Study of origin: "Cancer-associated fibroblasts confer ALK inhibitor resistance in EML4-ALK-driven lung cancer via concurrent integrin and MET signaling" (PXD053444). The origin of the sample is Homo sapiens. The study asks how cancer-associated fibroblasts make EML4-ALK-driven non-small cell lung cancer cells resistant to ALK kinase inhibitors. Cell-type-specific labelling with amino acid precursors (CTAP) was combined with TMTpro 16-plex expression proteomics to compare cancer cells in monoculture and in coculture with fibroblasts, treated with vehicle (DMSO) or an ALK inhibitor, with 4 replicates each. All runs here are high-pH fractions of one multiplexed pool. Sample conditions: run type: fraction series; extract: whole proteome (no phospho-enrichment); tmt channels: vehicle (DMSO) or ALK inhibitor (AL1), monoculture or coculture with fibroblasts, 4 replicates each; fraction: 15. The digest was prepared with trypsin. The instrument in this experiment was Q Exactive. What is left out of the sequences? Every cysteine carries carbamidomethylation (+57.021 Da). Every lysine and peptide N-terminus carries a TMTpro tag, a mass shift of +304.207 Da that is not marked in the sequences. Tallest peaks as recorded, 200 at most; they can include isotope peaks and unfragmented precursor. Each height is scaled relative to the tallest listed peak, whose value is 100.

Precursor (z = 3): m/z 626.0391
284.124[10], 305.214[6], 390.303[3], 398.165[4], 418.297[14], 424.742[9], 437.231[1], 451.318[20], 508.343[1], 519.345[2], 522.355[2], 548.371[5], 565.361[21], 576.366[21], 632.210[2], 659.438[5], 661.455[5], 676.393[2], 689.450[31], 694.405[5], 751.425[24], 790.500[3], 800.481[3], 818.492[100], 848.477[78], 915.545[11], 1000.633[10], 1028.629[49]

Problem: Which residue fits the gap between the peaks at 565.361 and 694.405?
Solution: The residue matching the gap of 129.044 is glutamate (E), residue mass 129.043.

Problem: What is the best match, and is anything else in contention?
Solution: ITGIEPLPGENK
How sure: confident

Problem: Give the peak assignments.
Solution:
- b5, 818.492
- y5, 848.477
- b7, 1028.629
- b4, 689.450
- y4, 751.425
- y2, 565.361
- b3, 576.366
- y1, 451.318
- b1, 418.297
- b6, 915.545
- a7, 1000.633
- int PGE, 284.124
- y5++, 424.742
- cleaved tag, 305.214
- y3, 694.405
- a4, 661.455
- a3, 548.371
- int PGEN, 398.165
- a1, 390.303
- b5-H2O, 800.481
- a5, 790.500
- b2, 519.345
- y3-H2O, 676.393